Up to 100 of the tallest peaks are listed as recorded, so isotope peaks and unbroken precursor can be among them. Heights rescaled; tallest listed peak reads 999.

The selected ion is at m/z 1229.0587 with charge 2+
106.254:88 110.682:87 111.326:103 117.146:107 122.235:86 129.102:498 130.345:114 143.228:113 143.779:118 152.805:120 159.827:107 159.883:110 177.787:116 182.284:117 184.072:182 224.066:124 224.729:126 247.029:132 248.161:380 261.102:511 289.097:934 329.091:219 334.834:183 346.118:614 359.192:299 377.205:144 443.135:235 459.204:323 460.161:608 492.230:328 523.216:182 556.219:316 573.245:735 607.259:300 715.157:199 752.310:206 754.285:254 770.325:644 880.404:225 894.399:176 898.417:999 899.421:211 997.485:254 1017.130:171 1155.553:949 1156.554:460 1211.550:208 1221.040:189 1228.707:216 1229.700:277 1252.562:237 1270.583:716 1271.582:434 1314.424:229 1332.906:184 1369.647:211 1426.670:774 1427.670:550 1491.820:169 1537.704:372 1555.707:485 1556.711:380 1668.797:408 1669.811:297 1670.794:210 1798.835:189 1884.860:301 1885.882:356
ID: NC[Propionamide]GNLSEIEGVDGTVKYDDETK 0.75; another sequence or form 0.25
Matched peaks: y1-18 129.102, y2 248.161, a2 261.102, b2 289.097, b3-17 329.091, b3 346.118, y3-18 359.192, y3 377.205, b4-17 443.135, internal-C[Propionamide]GNL 459.204, b4 460.161, y4 492.230, b5-17 556.219, b5 573.245, y5 607.259, y6-18 752.310, y6 770.325, y7-18 880.404, y7 898.417, y7 iso1 899.421, y8 997.485, y10 1155.553, y10 iso1 1156.554, y11-18 1252.562, y11 1270.583, y11 iso1 1271.582, y12 1369.647, y13 1426.670, y13 iso1 1427.670, y14-18 1537.704, y14 1555.707, y14 iso1 1556.711, y15 1668.797, y15 iso1 1669.811, y17 1884.860

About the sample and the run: The specimen is from Prevotella intermedia ATCC 25611 = DSM 20706. The peptides come from proteins digested with trypsin. The mass spectrometer was Orbitrap Fusion Lumos.